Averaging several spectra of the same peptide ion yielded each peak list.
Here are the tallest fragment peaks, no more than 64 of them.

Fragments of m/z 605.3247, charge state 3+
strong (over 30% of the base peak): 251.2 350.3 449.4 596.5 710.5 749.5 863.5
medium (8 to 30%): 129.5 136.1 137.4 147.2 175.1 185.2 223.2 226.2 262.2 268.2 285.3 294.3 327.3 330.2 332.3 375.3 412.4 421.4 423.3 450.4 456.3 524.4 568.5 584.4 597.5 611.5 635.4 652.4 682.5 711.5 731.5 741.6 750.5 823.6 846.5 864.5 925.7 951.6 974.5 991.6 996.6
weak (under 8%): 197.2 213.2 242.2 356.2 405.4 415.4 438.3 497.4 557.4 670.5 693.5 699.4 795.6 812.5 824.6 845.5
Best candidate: HLVVFNLQNPQTEFK
Confidence: 0.99
Alternative assignments: none
Modified residues: none | Monoisotopic mass: 1812.9523 Da | Backbone bonds with an ion: 13 of 14
Assigned peaks: 710.5 -> b6; 749.5 -> y6; 449.4 -> b4; 863.5 -> y7; 251.2 -> b2; 596.5 -> b5; 350.3 -> b3; 524.4 -> y4; 823.6 -> b7; 711.5 -> b6+i; 294.3 -> y2; 332.3 -> b3-18; 750.5 -> y6+i; 375.3 -> y6^2; 223.2 -> a2; 974.5 -> y8-17; 864.5 -> y7+i; 147.2 -> y1; 682.5 -> a6; 991.6 -> y8; 635.4 -> y5-17; 652.4 -> y5; 450.4 -> b4+i; 597.5 -> b5+i; 731.5 -> y6-18; 421.4 -> a4; 568.5 -> a5; 951.6 -> b8; 423.3 -> y3; 412.4 -> b7^2; 846.5 -> y7-17; 405.4 -> y3-18; 845.5 -> y7-18; 693.5 -> b6-17; 824.6 -> b7+i

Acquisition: Sample organism: Zea mays. MS/MS fragmentation: HCD. Fragment masses are of low resolution, good to about 0.5 m/z.